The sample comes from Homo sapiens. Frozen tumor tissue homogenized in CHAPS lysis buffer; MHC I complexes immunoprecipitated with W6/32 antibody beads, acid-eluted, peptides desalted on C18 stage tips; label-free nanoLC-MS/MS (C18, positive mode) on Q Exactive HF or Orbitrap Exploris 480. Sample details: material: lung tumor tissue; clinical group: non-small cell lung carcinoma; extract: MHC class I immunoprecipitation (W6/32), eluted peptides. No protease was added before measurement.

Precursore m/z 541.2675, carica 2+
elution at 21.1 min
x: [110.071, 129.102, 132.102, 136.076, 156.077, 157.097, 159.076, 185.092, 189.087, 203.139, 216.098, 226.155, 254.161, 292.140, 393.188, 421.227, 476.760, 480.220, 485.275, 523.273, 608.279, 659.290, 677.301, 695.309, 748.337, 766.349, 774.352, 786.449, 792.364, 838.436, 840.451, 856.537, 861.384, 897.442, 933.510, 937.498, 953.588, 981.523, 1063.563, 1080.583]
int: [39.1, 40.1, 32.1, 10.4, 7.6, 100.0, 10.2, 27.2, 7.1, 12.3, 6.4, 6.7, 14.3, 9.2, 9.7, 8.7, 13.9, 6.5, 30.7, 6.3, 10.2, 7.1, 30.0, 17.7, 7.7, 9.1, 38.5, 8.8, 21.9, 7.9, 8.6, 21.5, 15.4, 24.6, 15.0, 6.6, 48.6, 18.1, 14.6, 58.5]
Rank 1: SPPGHTSQSAL
Estimated probability: 90%
Alternative assignments: none
Mass error: +0.4 ppm
Backbone bonds with an ion: 4 of 10
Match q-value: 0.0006
Taxon: Homo sapiens
Stretches of unproven order: S1-P2, P3-Q8
Matched peaks:
m/z 110.07: imm(H)
m/z 132.10: y1
m/z 157.10: a2
m/z 185.09: b2
m/z 203.14: y2
m/z 292.14: PGH internal
m/z 393.19: PGHT internal
m/z 480.22: PGHTS internal
m/z 608.28: PGHTSQ internal
m/z 774.35: b8-H2O
m/z 792.36: b8
m/z 861.38: b9-H2O
m/z 897.44: y9